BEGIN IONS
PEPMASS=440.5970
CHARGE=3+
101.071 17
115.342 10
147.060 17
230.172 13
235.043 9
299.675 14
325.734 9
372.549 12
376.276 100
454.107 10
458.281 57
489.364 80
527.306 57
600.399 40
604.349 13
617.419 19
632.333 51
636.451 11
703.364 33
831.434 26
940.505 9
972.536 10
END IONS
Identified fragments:
ion	m/z
Imm-Q	101.071
intact tag	230.172
y1	376.276
b2	458.281
y2	489.364
y3-NH3	600.399
y3	617.419
b3	632.333
b4	703.364
b5	831.434
Peptide candidates: {"[+229.1629]-LDC[+71.0371]AQLK[+229.1629]": "98%"}
Modified residues: a TMT 6/10/11-plex tag on the N-terminus, propionamide on C3 and a TMT 6/10/11-plex tag on K7
Elemental formula: C52[13C]8H104N12[15N]2O16S
Theoretical neutral mass: 1318.7685 Da
Mass error: +0.5 ppm
Matched intensity: 71%
Bond coverage: 5 of 6
Source protein: 2',3'-cyclic-nucleotide 3'-phosphodiesterase (Cnp, P16330)
Taxon: Mus musculus
Observed mass: 1318.769 Da
Order taken from the database: L1-D2

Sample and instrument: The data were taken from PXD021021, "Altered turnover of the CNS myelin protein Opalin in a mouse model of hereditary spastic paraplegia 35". In terms of species, the sample is from Mus musculus. Digestion protease: trypsin. Recorded on LTQ Orbitrap Velos. Fragments with a clear isotope pattern were recalculated as singly charged ions.